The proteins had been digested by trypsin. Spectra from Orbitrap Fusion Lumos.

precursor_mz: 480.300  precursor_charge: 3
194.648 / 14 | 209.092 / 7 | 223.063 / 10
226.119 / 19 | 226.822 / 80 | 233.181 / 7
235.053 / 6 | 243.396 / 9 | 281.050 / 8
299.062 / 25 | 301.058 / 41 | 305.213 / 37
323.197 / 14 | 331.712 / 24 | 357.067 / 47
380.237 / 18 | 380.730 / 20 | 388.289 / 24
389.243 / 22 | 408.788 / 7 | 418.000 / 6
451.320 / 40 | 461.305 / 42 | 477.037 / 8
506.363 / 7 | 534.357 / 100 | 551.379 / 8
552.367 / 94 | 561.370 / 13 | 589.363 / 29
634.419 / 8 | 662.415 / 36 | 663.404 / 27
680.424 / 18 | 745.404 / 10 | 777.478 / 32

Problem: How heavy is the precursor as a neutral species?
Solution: That works out to 1437.878 Da: (m/z − 1.00728) × 3.

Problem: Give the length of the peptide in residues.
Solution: 7 amino acid residues.

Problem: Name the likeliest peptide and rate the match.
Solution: TK[TMTpro]QPQTK[TMTpro]
Confidence in the match: 0.98
Other contenders: nothing close

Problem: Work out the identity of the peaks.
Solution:
ion	m/z
b2	534.357
y2	552.367
y1	451.320
intact tag	305.213
b3	662.415
y4	777.478
y3-NH3	663.404
b3^2	331.712
y4^2	389.243
y4-NH3^2	380.730
int(QP)	226.119
y3	680.424
b4^2	380.237
b3-NH3^2	323.197
int(K[TMTpro]Q)	561.370
a3	634.419
a2	506.363

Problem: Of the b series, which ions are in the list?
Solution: b2, b3 and b4.

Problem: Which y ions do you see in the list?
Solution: y1, y2, y3 and y4.

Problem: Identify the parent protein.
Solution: Coproporphyrinogen-III oxidase (hemN, Q6MHT5), residues 437 to 443.